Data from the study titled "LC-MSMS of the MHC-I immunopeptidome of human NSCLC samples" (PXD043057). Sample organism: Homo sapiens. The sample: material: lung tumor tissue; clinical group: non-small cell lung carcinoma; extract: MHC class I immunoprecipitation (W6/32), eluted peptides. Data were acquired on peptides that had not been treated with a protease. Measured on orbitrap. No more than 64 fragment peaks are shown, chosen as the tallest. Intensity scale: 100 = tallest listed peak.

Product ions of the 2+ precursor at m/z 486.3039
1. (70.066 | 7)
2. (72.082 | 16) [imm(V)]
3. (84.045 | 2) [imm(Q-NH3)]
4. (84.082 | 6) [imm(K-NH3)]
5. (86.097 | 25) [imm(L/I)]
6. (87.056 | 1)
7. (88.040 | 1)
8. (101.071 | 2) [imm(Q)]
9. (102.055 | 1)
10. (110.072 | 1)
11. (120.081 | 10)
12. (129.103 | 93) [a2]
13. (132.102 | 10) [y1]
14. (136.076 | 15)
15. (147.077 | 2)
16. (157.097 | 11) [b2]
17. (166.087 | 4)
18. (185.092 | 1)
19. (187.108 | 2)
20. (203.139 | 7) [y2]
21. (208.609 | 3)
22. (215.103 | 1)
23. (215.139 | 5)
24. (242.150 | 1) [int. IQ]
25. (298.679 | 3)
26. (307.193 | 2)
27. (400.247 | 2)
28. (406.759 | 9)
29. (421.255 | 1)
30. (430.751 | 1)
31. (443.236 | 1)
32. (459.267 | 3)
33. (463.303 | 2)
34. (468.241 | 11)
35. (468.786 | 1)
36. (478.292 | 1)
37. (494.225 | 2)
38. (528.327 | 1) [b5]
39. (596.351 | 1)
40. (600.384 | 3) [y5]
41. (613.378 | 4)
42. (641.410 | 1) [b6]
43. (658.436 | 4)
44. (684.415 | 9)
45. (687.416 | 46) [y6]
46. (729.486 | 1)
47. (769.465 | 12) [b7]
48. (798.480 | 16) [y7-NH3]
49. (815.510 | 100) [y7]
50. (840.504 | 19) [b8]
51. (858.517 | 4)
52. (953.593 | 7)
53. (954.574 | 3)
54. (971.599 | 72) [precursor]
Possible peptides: {"GVKSRIQAL": "99%"}
Theoretical neutral mass: 970.5924 Da
Precursor error: +0.9 ppm
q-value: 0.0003
Protein match: Rho GTPase-activating protein 7 (DLC1, Q96QB1)
Order taken from the database: G1-V2